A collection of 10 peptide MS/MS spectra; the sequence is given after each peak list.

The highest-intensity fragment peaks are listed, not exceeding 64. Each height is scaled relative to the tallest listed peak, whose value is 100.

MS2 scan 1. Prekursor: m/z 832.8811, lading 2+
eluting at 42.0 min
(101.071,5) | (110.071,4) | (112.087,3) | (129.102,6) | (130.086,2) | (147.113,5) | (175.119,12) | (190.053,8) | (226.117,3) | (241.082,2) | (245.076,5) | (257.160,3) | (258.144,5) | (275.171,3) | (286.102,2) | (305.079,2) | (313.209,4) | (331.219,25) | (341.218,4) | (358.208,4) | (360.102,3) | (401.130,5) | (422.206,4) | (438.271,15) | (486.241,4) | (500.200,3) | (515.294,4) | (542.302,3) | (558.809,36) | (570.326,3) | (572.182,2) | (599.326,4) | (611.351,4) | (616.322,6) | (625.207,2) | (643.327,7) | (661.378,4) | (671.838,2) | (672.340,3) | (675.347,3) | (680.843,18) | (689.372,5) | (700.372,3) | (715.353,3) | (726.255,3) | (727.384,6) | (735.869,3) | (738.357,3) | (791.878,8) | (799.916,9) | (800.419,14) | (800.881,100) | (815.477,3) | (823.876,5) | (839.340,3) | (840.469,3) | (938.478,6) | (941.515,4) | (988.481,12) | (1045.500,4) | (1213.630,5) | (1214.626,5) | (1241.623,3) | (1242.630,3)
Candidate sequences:
#1 [+42.0106]-M[+15.9949]DEDSATIQLGDRR 99%
Explained intensity: 60%
Fragment matches: 101.071 = imm Q, 112.087 = imm R-NH3, 175.119 = y1, 190.053 = b1, 241.082 = b2-CH4SO, 305.079 = b2, 313.209 = y2-H2O, 331.219 = y2, 360.102 = int. DED, 486.241 = y4-NH3, 515.294 = y9++, 558.809 = y10++, 572.182 = b5-CH4SO, 599.326 = y5-NH3, 616.322 = y11++, 671.838 = y12-H2O++, 672.340 = y12-H2O++ isotope, 680.843 = y12++, 727.384 = y6-NH3, 738.357 = y13++, 800.881 = precursor-CH4SO++, 823.876 = precursor-H2O++, 840.469 = y7-NH3, 941.515 = y8-NH3, 1213.630 = y11-H2O, 1214.626 = y11-H2O isotope

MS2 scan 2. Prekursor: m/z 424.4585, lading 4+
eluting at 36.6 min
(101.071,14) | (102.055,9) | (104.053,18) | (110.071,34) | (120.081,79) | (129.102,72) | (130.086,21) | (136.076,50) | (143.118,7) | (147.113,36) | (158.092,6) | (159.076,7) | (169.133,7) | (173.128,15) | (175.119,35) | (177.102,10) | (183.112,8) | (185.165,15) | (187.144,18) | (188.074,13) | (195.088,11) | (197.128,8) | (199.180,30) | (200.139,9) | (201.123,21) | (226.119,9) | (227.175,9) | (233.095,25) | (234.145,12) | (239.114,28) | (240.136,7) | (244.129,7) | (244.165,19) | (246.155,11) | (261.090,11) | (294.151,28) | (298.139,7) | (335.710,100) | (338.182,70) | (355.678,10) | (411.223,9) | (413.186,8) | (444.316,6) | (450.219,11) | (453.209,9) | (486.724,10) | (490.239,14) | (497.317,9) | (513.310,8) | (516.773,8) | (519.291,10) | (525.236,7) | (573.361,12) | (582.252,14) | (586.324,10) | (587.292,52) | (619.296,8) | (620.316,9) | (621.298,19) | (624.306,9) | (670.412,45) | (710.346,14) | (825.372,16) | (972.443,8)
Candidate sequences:
#1 VTHTGQVFDKEDYR 99%
Explained intensity: 36%
Fragment matches: 101.071 = imm Q, 102.055 = imm E, 110.071 = imm H, 120.081 = imm F, 136.076 = imm Y, 158.092 = y1-NH3, 173.128 = a2, 175.119 = y1, 183.112 = b2-H2O, 201.123 = b2, 338.182 = b3, 355.678 = y5++, 413.186 = y6++, 453.209 = y3, 486.724 = y7++, 582.252 = y4, 624.306 = b6, 710.346 = y5, 825.372 = y6, 972.443 = y7

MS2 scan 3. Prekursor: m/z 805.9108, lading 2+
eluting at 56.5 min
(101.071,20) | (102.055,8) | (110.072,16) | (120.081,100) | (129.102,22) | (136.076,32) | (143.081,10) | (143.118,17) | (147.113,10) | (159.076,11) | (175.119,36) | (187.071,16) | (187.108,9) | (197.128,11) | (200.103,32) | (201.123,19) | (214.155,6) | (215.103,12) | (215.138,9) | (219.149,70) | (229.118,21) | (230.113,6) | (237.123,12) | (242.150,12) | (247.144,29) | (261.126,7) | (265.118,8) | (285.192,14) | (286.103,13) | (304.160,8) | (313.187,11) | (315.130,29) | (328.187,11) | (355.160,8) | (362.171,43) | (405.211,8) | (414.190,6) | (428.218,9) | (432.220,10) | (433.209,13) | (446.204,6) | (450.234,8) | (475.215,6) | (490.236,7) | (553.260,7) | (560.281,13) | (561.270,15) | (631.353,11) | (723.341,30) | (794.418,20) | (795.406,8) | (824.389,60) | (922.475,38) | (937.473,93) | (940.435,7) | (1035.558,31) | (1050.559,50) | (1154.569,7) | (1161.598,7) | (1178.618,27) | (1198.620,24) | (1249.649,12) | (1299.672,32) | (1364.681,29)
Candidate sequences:
#1 FVDAQILTYQQER 99%
Explained intensity: 69%
Fragment matches: 101.071 = imm Q, 102.055 = imm E, 120.081 = imm F, 136.076 = imm Y, 159.076 = int. DA-CO, 175.119 = y1, 187.071 = int. DA, 187.108 = int. VD-CO, 197.128 = int. LT-H2O, 200.103 = int. AQ, 214.155 = int. QI-CO, 215.103 = int. VD, 215.138 = int. LT, 219.149 = a2, 237.123 = int. TY-CO, 242.150 = int. QI, 247.144 = b2, 265.118 = int. TY, 304.160 = y2, 313.187 = int. AQI, 315.130 = int. DAQ, 362.171 = b3, 405.211 = a4, 432.220 = y3, 433.209 = b4, 560.281 = y4, 561.270 = b5, 723.341 = y5, 824.389 = y6, 937.473 = y7, 1050.559 = y8, 1161.598 = b10-H2O, 1178.618 = y9, 1249.649 = y10, 1364.681 = y11

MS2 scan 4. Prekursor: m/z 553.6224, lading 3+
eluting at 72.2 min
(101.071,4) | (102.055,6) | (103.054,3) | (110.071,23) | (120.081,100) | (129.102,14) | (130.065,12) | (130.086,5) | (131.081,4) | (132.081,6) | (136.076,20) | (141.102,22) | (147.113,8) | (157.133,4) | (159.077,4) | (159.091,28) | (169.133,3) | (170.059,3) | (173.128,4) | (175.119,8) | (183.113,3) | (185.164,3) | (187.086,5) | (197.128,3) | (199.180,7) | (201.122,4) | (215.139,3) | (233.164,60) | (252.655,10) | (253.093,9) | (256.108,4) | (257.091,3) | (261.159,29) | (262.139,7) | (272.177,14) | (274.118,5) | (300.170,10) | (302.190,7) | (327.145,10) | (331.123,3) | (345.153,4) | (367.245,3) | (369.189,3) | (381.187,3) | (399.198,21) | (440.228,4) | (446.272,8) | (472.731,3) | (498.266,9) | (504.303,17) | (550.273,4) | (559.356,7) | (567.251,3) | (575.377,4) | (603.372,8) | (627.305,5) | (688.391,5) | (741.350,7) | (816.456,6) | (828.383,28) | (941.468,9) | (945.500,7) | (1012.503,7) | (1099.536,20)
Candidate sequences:
#1 FLIWSAISNEVHDK 99%
Explained intensity: 70%
Fragment matches: 102.055 = imm E, 110.071 = imm H, 120.081 = imm F, 129.102 = y1-H2O, 130.086 = y1-NH3, 131.081 = int. SA-CO, 147.113 = y1, 159.077 = int. SA, 159.091 = imm W, 173.128 = int. IS-CO, 183.113 = int. IS-H2O, 201.122 = int. IS, 233.164 = a2, 253.093 = int. HD, 256.108 = int. WS-H2O, 261.159 = b2, 262.139 = y2, 272.177 = int. IW-CO, 274.118 = int. WS, 300.170 = int. IW, 327.145 = int. WSA-H2O, 331.123 = int. SNE, 345.153 = int. WSA, 381.187 = y3-H2O, 399.198 = y3, 498.266 = y4, 550.273 = y10++, 627.305 = y5, 741.350 = y6, 828.383 = y7, 941.468 = y8, 1012.503 = y9, 1099.536 = y10

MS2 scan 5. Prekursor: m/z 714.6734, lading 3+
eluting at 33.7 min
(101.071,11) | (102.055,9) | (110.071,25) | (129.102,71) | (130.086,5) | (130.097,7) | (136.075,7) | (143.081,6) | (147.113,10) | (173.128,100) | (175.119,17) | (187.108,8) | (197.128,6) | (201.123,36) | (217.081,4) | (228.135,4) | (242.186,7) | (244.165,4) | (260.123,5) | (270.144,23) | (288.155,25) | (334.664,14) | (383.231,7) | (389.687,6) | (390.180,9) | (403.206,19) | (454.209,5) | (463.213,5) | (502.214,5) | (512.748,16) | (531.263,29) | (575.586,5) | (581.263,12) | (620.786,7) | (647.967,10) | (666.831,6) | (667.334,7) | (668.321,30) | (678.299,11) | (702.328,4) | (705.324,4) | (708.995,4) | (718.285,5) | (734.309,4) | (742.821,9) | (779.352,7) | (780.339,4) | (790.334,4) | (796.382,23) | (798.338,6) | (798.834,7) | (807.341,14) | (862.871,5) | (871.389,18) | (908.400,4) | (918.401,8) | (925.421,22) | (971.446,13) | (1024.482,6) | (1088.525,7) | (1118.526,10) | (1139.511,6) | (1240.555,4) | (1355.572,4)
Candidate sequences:
#1 SISLKEEDTDVEQHQNNR 99%
Explained intensity: 74%
Fragment matches: 101.071 = imm Q, 102.055 = imm E, 110.071 = imm H, 173.128 = a2, 175.119 = y1, 201.123 = b2, 217.081 = int. DT, 242.186 = int. LK, 270.144 = b3-H2O, 288.155 = b3, 334.664 = y5++, 383.231 = b4-H2O, 390.180 = y6-NH3++, 403.206 = y3, 454.209 = y7-H2O++, 463.213 = y7++, 502.214 = int. KEED, 512.748 = y8++, 531.263 = y4, 620.786 = y10++, 647.967 = y16+++, 668.321 = y5, 678.299 = y11++, 708.995 = precursor-NH3+++, 734.309 = y12-NH3++, 742.821 = y12++, 779.352 = y6-NH3, 796.382 = y6, 798.338 = y13-H2O++, 798.834 = y13-NH3++, 807.341 = y13++, 862.871 = y14-NH3++, 871.389 = y14++, 908.400 = y7-NH3, 925.421 = y7, 971.446 = y16++, 1024.482 = y8, 1118.526 = b10, 1139.511 = y9, 1240.555 = y10

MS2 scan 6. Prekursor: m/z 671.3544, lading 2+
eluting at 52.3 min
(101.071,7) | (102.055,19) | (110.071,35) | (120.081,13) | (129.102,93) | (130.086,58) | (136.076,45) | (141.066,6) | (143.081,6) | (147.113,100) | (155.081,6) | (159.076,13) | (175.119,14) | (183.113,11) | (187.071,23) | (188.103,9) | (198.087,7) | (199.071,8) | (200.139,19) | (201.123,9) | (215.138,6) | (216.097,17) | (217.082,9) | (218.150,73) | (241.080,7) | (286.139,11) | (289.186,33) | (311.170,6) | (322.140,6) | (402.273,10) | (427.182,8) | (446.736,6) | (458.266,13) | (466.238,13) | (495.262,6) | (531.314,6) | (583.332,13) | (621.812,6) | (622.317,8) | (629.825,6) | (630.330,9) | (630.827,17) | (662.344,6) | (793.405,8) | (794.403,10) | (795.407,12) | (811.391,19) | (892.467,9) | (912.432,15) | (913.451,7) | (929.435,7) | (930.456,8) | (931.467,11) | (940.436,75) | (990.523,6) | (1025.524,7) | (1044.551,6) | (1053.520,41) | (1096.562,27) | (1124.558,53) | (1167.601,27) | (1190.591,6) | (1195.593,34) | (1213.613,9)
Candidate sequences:
#1 [-17.0265]-QVSELRDEIAAK 99%
Explained intensity: 65%
Fragment matches: 101.071 = imm Q, 102.055 = imm E, 129.102 = y1-H2O, 130.086 = y1-NH3, 143.081 = int. AA, 147.113 = y1, 183.113 = a2, 199.071 = int. SE-H2O, 200.139 = y2-H2O, 201.123 = y2-NH3, 217.082 = int. SE, 218.150 = y2, 289.186 = y3, 402.273 = y4, 427.182 = b4, 458.266 = y8++, 531.314 = y5, 662.344 = precursor-H2O++, 811.391 = b7, 940.436 = b8, 1025.524 = a9, 1053.520 = b9, 1096.562 = a10, 1124.558 = b10, 1167.601 = a11, 1195.593 = b11

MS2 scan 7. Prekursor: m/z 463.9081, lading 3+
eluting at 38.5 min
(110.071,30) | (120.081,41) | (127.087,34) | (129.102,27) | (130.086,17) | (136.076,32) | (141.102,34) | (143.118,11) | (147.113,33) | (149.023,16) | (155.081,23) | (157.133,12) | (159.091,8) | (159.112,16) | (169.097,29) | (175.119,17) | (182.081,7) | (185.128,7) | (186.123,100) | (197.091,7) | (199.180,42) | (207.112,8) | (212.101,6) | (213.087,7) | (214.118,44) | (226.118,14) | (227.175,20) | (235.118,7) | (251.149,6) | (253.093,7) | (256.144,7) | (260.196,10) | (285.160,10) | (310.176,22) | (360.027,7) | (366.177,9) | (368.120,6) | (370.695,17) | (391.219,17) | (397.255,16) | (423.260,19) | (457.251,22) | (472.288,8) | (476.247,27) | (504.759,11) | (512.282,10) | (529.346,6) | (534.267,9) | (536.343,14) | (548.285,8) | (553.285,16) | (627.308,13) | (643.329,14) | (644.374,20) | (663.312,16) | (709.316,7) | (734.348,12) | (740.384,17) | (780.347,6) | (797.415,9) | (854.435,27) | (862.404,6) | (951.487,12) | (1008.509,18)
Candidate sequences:
#1 NVAPGPGGLDDHLK 99%
Explained intensity: 42%
Fragment matches: 110.071 = imm H, 129.102 = y1-H2O, 130.086 = y1-NH3, 147.113 = y1, 186.123 = a2, 197.091 = b2-NH3, 212.101 = int. GPG, 214.118 = b2, 226.118 = int. APG, 260.196 = y2, 366.177 = int. DHL, 368.120 = int. DDH, 397.255 = y3, 476.247 = y9++, 504.759 = y10++, 512.282 = y4, 553.285 = y11++, 627.308 = y5, 797.415 = y7, 854.435 = y8, 951.487 = y9, 1008.509 = y10

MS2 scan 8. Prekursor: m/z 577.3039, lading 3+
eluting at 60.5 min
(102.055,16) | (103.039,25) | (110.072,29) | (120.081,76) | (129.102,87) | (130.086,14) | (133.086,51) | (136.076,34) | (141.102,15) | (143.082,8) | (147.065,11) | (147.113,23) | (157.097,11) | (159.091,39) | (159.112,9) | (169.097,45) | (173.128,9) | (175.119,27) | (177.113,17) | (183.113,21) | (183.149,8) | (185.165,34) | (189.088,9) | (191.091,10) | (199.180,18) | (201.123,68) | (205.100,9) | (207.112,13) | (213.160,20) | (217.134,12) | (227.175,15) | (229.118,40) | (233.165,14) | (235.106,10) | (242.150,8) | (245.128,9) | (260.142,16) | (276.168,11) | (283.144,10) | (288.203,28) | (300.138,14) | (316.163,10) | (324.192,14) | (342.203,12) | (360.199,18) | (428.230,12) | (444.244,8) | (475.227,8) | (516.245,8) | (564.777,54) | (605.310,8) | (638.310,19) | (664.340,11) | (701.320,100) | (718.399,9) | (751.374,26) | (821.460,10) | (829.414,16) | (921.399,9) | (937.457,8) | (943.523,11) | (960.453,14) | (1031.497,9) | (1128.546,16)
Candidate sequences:
#1 EVLLFPAMKPEDANR 99%
Explained intensity: 41%
Fragment matches: 102.055 = a1, 120.081 = imm F, 175.119 = y1, 201.123 = a2, 229.118 = b2, 300.138 = int. PAM, 316.163 = int. FPA, 324.192 = b3-H2O, 342.203 = b3, 360.199 = y3, 428.230 = int. PAMK, 475.227 = y4, 516.245 = y9++, 564.777 = y10++, 638.310 = y11++, 701.320 = y6, 829.414 = y7, 960.453 = y8, 1031.497 = y9, 1128.546 = y10

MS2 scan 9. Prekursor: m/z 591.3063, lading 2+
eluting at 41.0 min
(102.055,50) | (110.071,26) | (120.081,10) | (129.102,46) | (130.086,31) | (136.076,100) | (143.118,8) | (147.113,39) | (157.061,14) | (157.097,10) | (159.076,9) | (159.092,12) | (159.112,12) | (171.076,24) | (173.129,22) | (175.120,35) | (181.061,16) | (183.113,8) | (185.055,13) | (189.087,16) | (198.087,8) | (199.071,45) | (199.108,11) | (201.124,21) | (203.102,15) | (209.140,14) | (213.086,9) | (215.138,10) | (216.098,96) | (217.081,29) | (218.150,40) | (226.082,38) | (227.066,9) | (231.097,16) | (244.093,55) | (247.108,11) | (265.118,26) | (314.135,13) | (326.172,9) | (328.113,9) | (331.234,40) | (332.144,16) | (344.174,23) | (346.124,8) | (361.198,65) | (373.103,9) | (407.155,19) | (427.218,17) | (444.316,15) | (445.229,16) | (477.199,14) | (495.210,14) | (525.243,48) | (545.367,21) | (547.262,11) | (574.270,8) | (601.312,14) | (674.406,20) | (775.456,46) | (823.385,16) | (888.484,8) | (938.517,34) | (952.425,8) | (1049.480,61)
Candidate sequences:
#1 NEYTETIIAK 99%
Explained intensity: 56%
Fragment matches: 102.055 = imm E, 129.102 = y1-H2O, 130.086 = y1-NH3, 136.076 = imm Y, 147.113 = y1, 201.124 = y2-NH3, 203.102 = int. TE-CO, 213.086 = int. TE-H2O, 215.138 = int. TI, 216.098 = a2, 218.150 = y2, 226.082 = b2-H2O, 227.066 = b2-NH3, 231.097 = int. TE, 244.093 = b2, 247.108 = int. YT-H2O, 265.118 = int. YT, 314.135 = int. TET-H2O, 331.234 = y3, 332.144 = int. TET, 407.155 = b3, 444.316 = y4, 445.229 = int. TETI, 495.210 = int. YTET, 545.367 = y5, 674.406 = y6, 775.456 = y7, 938.517 = y8

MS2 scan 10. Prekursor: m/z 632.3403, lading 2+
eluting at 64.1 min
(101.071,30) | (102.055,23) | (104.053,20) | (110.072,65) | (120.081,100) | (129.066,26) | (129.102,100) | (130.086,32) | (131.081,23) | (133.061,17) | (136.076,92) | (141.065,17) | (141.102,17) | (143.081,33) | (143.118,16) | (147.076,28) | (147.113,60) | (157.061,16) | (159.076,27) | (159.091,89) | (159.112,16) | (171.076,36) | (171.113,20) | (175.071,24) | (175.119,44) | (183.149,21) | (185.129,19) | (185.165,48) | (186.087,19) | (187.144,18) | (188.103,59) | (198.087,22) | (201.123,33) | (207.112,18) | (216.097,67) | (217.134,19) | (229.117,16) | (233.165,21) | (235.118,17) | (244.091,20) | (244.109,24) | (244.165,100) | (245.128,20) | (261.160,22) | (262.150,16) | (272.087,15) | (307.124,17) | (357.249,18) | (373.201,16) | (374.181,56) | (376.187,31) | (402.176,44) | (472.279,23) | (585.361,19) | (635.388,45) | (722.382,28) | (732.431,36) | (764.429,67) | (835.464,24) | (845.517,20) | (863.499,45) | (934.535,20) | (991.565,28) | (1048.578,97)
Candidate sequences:
#1 NTGGAVEFLLSR 99%
Explained intensity: 31%
Fragment matches: 102.055 = imm E, 120.081 = imm F, 175.119 = y1, 186.087 = int. GGA, 188.103 = a2, 198.087 = b2-H2O, 216.097 = b2, 262.150 = y2, 376.187 = int. VEF, 635.388 = y5, 764.429 = y6, 863.499 = y7, 934.535 = y8, 991.565 = y9, 1048.578 = y10

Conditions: The sample material stems from Drosophila melanogaster. Proteins were cut into peptides with trypsin. MS instrument: Q Exactive | fragmentation: HCD.